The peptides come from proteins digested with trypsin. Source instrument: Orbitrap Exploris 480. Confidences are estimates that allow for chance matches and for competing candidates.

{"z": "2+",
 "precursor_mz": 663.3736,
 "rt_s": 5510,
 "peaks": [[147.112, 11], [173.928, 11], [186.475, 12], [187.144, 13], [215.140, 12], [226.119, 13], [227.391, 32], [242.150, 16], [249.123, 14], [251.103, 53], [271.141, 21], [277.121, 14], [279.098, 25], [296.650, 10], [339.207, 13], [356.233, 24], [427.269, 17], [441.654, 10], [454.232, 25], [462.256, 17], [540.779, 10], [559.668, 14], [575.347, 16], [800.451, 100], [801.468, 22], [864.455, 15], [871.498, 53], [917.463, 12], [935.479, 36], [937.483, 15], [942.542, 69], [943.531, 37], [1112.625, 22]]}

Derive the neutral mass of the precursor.
The value is 1324.733 Da, the product of (m/z − 1.00728) and 2.

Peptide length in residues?
14 amino acid residues.

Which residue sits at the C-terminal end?
Lysine [K].

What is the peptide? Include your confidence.
GGVGLAAPQLDISK
How sure: near certain, 99%
Other candidates: none in contention

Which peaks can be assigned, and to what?
147.112 -> y1, 242.150 -> internal GLA, 271.141 -> b4, 454.232 -> internal PQLD, 462.256 -> y4, 575.347 -> y5, 800.451 -> y7, 871.498 -> y8, 942.542 -> y9, 1112.625 -> y11

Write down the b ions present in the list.
b4.